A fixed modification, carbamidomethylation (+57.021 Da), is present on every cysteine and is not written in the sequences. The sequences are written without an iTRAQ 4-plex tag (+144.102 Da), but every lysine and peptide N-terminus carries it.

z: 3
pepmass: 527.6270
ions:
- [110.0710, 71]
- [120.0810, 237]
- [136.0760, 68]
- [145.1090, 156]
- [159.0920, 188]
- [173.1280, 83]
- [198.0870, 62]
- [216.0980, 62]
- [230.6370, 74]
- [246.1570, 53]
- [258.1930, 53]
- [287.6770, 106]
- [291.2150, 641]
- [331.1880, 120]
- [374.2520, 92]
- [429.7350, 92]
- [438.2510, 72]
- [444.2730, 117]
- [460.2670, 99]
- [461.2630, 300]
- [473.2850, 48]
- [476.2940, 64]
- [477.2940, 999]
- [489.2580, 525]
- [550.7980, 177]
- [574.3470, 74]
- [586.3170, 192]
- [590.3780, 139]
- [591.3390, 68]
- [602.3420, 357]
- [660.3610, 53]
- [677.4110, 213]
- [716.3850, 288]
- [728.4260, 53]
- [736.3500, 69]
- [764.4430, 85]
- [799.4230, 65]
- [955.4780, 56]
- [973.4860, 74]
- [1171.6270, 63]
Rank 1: TGWINTSSIWK, probability 99%
PTMs: only the fixed ones | Error: -0.7 ppm | Share of listed intensity explained: 70% | Backbone bonds with an ion: 9 of 10 | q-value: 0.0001 | Protein match: Isoleucine--tRNA ligase, mitochondrial (Iars2, Q8BIJ6) | Position in protein: 861-871 | Precursor neutral mass: 1579.859 Da
Fragment assignments: 291.2150 = y1 | 477.2940 = y2 | 590.3780 = y3 | 677.4110 = y4 | 764.4430 = y5 | 246.1570 = b1 | 489.2580 = b3 | 602.3420 = b4 | 716.3850 = b5 | 460.2670 = y2-NH3 | 230.6370 = y2-NH3²⁺ | 799.4230 = b6-H2O | 973.4860 = b8-H2O | 461.2630 = a3 | 574.3470 = a4 | 198.0870 = internal NT-H2O | 216.0980 = internal NT | 159.0920 = Imm-W | 145.1090 = intact tag

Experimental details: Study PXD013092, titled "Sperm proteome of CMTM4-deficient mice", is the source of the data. Sample: Mus musculus. Recorded for this sample: material: sperm; itraq mix: Cmtm4 knockout and wild type. Proteins were subjected to digestion with trypsin. Data were collected on Q Exactive.